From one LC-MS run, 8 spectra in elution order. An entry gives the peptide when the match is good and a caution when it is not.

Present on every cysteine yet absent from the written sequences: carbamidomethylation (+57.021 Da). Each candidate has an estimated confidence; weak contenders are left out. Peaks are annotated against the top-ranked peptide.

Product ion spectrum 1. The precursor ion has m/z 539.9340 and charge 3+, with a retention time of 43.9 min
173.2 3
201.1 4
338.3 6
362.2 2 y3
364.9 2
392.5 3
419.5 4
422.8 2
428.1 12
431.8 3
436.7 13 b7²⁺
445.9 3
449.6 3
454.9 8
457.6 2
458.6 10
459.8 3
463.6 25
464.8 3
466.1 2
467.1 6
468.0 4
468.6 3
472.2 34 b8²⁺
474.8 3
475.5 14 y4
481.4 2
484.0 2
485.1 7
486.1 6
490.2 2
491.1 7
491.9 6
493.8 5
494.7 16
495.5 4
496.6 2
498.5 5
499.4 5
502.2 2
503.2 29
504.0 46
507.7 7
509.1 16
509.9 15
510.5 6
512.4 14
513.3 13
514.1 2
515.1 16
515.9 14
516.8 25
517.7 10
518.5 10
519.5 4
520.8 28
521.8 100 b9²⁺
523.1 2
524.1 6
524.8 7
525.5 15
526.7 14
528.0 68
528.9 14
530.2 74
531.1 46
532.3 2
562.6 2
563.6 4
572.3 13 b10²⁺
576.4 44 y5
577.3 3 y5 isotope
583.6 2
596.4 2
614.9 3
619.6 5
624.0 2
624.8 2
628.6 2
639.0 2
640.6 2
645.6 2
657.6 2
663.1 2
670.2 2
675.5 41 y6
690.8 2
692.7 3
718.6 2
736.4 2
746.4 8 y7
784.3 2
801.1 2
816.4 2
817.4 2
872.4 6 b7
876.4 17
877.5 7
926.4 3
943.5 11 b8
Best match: QEHEYNAAVTIQSK
Estimated confidence: very high, 99%
Also possible: nothing close
Matched intensity: 27% | Protein's organism: Saccharomyces cerevisiae

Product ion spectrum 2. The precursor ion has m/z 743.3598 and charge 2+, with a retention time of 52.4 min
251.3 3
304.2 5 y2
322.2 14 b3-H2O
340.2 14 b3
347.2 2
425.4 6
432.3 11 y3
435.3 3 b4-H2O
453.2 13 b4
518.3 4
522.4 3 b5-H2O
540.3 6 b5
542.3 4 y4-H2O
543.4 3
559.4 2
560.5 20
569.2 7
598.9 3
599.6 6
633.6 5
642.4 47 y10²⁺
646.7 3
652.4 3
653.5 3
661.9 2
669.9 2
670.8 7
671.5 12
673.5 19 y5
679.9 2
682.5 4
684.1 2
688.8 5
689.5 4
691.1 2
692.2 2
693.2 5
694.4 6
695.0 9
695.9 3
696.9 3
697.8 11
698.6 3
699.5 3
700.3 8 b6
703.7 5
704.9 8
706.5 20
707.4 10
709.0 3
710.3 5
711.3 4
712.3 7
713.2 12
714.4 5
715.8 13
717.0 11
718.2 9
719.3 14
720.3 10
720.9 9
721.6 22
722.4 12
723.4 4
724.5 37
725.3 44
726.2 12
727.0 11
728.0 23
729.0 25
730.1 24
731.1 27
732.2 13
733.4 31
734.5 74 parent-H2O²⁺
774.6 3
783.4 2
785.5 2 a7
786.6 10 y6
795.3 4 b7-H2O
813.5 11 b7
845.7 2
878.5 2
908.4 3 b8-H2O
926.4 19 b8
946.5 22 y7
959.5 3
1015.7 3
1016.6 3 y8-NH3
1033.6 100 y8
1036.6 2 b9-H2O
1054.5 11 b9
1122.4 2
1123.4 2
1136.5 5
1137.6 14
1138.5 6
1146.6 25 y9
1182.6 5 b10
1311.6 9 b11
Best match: SDHISCIIQQER
Estimated confidence: very high, 99%
Also possible: nothing close
Matched intensity: 42% | Protein's organism: Saccharomyces cerevisiae

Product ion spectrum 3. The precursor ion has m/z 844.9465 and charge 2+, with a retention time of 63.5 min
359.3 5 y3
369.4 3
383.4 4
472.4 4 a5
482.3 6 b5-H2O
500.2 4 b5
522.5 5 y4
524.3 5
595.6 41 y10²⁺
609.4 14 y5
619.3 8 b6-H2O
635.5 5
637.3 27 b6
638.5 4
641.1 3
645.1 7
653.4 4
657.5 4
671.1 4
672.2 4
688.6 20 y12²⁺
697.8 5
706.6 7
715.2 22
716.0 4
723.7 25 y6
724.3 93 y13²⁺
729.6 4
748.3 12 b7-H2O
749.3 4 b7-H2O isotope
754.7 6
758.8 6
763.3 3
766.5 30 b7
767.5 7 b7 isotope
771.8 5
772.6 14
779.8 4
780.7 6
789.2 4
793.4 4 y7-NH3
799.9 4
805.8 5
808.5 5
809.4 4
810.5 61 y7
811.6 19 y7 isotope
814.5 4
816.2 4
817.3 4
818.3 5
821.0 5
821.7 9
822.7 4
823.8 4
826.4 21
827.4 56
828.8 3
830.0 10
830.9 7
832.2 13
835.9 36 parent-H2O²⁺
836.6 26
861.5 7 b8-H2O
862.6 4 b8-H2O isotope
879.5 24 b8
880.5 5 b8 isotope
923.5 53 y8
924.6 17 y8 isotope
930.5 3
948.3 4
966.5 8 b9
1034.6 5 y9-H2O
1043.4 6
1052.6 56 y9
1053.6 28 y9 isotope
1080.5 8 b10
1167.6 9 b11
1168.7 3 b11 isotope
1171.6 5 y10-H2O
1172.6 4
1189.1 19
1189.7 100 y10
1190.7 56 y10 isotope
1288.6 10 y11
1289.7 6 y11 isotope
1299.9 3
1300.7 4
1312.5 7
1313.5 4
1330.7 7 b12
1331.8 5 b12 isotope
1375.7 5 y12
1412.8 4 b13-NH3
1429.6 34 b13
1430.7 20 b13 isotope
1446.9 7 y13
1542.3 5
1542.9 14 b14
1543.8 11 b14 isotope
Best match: IEASVHEISNSYVLK
Estimated confidence: very high, 99%
Also possible: nothing close
Matched intensity: 70% | Protein's organism: Saccharomyces cerevisiae

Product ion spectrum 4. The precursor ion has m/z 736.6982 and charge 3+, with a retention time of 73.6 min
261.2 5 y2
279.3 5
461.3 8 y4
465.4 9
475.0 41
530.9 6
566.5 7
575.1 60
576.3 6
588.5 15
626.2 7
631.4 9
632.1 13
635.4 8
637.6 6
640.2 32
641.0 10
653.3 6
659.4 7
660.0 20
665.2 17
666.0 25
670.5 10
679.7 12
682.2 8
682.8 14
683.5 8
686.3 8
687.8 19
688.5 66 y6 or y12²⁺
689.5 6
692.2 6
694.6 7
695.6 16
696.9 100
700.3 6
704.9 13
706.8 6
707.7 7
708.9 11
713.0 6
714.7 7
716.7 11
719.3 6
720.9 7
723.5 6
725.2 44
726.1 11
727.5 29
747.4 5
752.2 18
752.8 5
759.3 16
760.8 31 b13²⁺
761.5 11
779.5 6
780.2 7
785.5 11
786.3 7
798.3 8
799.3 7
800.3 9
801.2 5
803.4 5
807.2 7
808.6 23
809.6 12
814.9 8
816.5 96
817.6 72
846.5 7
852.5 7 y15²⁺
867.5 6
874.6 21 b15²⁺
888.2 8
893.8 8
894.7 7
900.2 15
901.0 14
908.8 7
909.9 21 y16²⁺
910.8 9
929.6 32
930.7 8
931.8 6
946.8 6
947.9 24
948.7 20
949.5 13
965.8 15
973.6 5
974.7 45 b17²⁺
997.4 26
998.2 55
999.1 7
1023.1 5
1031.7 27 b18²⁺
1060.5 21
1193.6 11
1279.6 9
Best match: FNENLQSTIENTENITVNK
Estimated confidence: moderate, 75%
Also possible: nothing close

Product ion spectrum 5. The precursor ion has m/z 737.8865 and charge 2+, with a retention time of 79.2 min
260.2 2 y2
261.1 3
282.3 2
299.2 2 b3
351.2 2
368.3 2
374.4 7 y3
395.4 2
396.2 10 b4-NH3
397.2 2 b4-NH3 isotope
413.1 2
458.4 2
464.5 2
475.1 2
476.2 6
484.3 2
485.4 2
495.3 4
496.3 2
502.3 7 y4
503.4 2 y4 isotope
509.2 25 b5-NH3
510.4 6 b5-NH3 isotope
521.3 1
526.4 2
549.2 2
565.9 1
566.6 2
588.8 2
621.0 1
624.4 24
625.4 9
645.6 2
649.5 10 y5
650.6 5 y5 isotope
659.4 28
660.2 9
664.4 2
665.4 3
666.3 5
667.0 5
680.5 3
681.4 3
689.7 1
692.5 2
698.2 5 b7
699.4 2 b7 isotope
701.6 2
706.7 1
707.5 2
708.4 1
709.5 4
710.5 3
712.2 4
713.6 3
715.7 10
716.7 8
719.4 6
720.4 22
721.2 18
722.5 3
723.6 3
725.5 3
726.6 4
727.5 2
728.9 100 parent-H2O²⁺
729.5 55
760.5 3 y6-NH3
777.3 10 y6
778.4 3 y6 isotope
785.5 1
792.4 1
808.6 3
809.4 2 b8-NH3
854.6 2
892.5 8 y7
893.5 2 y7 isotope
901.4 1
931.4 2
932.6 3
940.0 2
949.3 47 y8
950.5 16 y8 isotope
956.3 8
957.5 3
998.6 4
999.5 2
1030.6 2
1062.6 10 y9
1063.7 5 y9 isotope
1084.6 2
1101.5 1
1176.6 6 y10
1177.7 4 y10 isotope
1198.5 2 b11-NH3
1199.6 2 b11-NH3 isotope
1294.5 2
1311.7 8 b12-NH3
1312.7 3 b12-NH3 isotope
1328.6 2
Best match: QGLNLGDQFQNLK
Estimated confidence: very high, 99%
Also possible: nothing close
Matched intensity: 48% | Protein's organism: Saccharomyces cerevisiae

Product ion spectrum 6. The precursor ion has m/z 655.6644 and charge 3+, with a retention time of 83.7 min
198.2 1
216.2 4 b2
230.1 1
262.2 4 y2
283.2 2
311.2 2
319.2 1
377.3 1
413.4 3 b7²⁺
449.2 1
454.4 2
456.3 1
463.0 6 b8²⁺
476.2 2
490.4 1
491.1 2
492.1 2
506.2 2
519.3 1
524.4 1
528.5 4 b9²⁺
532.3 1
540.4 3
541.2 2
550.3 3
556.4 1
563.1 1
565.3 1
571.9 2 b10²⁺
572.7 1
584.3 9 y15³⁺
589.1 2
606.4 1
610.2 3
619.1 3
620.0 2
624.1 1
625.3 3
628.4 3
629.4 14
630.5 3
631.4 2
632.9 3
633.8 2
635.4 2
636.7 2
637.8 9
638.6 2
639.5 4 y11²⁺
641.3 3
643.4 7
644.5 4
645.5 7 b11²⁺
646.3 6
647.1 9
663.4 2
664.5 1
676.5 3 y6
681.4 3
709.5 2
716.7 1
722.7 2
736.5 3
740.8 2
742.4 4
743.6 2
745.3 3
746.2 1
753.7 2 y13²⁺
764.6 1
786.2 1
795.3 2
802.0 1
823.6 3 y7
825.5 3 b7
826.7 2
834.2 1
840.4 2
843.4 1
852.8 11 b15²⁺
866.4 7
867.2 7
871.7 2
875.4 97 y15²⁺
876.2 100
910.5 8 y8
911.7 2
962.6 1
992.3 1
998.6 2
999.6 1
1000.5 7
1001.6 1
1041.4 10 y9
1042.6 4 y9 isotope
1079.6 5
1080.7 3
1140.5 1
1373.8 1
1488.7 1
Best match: SKPFIDHVMSFSIVDDK
Estimated confidence: very high, 99%
Also possible: nothing close
Matched intensity: 37% | Protein's organism: Saccharomyces cerevisiae

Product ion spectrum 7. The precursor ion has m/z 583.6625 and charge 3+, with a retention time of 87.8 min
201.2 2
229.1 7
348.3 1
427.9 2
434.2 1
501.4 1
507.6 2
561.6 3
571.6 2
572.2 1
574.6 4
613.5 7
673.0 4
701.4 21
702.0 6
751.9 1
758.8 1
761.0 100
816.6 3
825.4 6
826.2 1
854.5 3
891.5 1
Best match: unknown

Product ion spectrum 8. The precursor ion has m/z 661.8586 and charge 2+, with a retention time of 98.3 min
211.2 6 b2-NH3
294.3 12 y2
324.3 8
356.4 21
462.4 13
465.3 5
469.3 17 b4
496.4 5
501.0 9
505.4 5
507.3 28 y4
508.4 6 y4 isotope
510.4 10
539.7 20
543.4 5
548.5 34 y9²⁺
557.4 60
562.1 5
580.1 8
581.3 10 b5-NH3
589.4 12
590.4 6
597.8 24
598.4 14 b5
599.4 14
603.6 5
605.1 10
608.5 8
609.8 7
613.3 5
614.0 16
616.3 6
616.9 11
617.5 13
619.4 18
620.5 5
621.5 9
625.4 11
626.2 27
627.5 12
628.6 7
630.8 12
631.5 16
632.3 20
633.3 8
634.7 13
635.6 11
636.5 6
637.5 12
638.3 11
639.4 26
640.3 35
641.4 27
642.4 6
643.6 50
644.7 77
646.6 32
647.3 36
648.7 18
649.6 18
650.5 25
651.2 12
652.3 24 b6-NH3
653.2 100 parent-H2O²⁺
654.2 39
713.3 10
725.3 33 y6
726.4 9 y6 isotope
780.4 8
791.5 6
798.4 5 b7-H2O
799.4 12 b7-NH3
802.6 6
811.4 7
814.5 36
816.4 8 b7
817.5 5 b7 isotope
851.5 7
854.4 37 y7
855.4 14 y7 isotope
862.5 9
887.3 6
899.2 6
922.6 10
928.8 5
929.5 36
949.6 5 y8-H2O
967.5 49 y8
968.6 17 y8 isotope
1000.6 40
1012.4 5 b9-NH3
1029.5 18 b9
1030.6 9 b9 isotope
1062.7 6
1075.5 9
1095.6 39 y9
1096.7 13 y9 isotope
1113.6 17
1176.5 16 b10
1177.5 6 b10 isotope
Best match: NLQLEAFNVFK
Estimated confidence: very high, 99%
Also possible: nothing close
Matched intensity: 33% | Protein's organism: Saccharomyces cerevisiae

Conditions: Taxon: Saccharomyces cerevisiae. The sample: material: daughter cells; treatment: alpha-factor synchronization; time: one cell cycle after G1 release; fraction: fraction 9. Proteins were cut into peptides with trypsin. Spectra were acquired on LTQ Orbitrap. Low-resolution MS/MS; allow 0.5 m/z on fragment masses.